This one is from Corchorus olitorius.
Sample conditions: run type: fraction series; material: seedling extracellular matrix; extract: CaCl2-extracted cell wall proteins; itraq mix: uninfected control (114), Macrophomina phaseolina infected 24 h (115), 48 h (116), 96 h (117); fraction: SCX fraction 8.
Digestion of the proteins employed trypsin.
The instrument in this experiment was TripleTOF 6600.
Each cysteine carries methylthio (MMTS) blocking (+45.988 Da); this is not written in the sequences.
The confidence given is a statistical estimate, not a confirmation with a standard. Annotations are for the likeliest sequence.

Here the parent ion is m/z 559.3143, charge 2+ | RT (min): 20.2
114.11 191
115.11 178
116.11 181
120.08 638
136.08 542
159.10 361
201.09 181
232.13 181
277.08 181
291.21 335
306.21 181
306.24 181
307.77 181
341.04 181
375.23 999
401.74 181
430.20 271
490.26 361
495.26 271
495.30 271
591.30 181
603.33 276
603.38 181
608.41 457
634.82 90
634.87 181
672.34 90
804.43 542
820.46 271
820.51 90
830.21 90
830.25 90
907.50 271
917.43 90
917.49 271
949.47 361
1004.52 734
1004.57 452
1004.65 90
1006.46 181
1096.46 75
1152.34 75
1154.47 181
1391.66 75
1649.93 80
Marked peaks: y3 375.23, y4 490.26, y5 603.33, y7 804.43, y8 917.49, y9 1004.52
Peptide matches:
1. LSLSNIDSLR (prob. 0.99)
Mods: none | Chemical formula: C47H84N14O17 | Monoisotopic mass: 1116.6139 Da | Bond coverage: 6 of 9 | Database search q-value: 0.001 | Protein: Peroxidase (COLO4_27285, A0A1R3HRR5) | Location: 39-48 | Taxon: Corchorus olitorius | Order taken from the database: S4-N5, S8-R10